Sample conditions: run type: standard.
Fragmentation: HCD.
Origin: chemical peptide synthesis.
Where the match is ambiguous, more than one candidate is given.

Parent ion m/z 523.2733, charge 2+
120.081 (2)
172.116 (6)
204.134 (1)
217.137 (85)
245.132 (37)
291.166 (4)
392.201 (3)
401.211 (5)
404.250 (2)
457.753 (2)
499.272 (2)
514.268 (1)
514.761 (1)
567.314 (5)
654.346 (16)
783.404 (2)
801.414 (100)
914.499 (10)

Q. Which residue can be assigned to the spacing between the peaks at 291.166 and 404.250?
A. A gap of 113.084 fits leucine or isoleucine (L/I), residue mass 113.084.

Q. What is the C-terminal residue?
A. Lysine, written K.

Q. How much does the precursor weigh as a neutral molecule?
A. 1044.532 Da, the result of (m/z minus 1.00728) times 2.

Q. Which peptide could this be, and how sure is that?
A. MIFSYLSGK (very high)

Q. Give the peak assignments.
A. y2 at 204.134, y3 at 291.166, y4 at 404.250, y5 at 567.314, y6 at 654.346, y7 at 801.414, y7++ at 401.211, y8 at 914.499, y8++ at 457.753, b2 at 245.132, b3 at 392.201, y7-H2O at 783.404, a2 at 217.137, prec-H2O++ at 514.268, prec-NH3++ at 514.761, imm(F) at 120.081

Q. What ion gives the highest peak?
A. m/z 801.414 corresponds to y7, i.e. the last 7 residues (FSYLSGK), charge 1+.

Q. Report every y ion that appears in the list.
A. y2, y3, y4, y5, y6, y7 and y8.

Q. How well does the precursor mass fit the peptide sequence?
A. The calculated m/z is 523.2730, so the error is +0.6 ppm.